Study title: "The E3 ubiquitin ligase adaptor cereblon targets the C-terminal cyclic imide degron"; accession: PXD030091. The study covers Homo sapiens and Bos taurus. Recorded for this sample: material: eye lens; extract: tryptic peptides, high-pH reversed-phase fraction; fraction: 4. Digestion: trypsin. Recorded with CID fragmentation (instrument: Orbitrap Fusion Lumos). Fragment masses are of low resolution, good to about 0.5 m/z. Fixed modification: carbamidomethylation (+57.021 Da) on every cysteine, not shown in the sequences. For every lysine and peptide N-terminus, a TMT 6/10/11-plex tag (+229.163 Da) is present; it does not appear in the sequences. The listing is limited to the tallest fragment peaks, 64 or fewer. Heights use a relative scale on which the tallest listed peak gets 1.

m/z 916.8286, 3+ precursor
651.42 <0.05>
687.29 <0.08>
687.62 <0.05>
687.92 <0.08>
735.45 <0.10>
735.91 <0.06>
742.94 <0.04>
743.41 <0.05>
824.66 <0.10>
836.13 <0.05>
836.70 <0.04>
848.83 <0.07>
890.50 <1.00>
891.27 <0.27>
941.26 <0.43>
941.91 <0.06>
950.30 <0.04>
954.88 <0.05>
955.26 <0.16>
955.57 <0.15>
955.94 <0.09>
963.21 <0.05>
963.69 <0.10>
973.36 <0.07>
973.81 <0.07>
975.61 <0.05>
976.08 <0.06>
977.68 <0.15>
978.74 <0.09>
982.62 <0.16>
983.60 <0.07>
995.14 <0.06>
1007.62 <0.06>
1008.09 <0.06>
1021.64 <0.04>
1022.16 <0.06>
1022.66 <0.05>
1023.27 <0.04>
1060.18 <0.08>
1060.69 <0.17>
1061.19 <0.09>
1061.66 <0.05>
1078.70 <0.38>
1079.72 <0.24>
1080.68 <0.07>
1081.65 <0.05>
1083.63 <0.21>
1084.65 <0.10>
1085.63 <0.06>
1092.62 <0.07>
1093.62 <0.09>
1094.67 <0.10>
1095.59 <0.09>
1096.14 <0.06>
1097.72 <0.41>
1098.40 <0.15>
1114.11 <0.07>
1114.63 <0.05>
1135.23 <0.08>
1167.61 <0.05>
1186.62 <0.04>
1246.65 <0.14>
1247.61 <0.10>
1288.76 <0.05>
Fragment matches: y7+ = 687.62; y10+ = 982.62; y11+ = 1083.63; y12+ = 1246.65; y16++ = 836.13; y19++ = 1007.62; b5+ = 735.45; b7+ = 977.68; b8+ = 1078.70; b10+ = 1288.76; b16++ = 963.21; b18++ = 1060.18; y8+ or b13-H2O++ = 824.66; b7+ iso1 = 978.74; y10+ iso1 = 983.60; b8+ iso1 = 1079.72; y11+ iso1 = 1084.65; y12+ iso1 = 1247.61
Leading candidate: LSSAFIETPITLYTASHGASLSPR
Assignment confidence: 0.99
Mods: only the fixed ones
Formula: C121[13C]4H199N30[15N]O38
Precursor error: -2.1 ppm
Intensity explained: 30%
Backbone bonds with an ion: 10 of 23
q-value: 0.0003
Protein: Filensin (BFSP1, Q06002)
Protein positions: 319-342
Species: Bos taurus
Neutral mass: 2747.464 Da